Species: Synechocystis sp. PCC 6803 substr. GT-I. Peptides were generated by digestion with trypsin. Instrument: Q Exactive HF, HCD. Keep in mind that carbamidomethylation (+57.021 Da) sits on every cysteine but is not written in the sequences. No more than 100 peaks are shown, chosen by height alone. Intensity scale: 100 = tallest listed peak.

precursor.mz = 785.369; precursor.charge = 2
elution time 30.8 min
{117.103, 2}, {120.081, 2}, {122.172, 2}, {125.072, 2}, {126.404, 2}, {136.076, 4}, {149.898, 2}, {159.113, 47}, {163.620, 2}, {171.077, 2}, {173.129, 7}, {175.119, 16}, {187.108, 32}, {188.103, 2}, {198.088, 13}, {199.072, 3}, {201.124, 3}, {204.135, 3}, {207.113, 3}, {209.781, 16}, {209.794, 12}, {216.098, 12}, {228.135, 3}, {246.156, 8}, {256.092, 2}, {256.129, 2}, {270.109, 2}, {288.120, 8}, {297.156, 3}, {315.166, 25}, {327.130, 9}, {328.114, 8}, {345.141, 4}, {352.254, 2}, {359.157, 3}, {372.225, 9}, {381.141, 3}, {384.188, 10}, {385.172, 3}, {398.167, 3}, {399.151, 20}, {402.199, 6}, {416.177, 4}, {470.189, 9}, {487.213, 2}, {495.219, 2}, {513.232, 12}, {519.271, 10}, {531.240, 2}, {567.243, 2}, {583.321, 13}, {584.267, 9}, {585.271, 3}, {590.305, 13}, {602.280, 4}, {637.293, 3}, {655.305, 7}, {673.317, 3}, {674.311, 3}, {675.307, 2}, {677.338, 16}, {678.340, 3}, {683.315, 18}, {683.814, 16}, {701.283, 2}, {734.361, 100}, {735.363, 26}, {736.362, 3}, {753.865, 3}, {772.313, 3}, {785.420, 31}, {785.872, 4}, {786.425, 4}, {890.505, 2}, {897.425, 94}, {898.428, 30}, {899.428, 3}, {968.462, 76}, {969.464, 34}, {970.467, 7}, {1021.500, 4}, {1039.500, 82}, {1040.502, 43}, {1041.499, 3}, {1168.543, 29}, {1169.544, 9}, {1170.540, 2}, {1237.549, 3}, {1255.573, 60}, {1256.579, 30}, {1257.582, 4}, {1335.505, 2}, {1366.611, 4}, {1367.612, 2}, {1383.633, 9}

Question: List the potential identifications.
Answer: SVQSEAAYGSACLAR
Match confidence: 0.99

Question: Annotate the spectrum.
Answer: 136.076 [imm(Y)], 159.113 [a2], 175.119 [y1], 187.108 [b2], 188.103 [int(QS-CO)], 198.088 [int(QS-H2O)], 216.098 [int(QS)], 228.135 [int(VQ)], 246.156 [y2], 270.109 [int(SEA-H2O)], 288.120 [int(SEA)], 297.156 [b3-H2O], 315.166 [b3], 327.130 [int(QSE-H2O)], 345.141 [int(QSE)], 359.157 [int(SEAA)], 384.188 [b4-H2O], 385.172 [b4-NH3], 402.199 [b4], 416.177 [int(QSEA)], 513.232 [b5-H2O], 519.271 [y4], 531.240 [b5], 584.267 [b6-H2O], 585.271 [b6-H2O+i], 590.305 [y5], 602.280 [b6], 655.305 [b7-H2O], 673.317 [b7], 677.338 [y6], 678.340 [y6+i], 683.315 [y13-H2O²⁺], 683.814 [y13-H2O²⁺+i], 734.361 [y7], 735.363 [y7+i], 736.362 [y7+2i], 897.425 [y8], 898.428 [y8+i], 899.428 [y8+2i], 968.462 [y9], 969.464 [y9+i], 970.467 [y9+2i], 1039.500 [y10], 1040.502 [y10+i], 1041.499 [y10+2i], 1168.543 [y11], 1169.544 [y11+i], 1170.540 [y11+2i], 1255.573 [y12], 1256.579 [y12+i], 1257.582 [y12+2i], 1366.611 [y13-NH3], 1367.612 [y13-NH3+i], 1383.633 [y13]

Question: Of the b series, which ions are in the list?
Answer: b2, b3, b4, b5, b6 and b7.

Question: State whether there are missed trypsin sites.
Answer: Missed cleavages: none.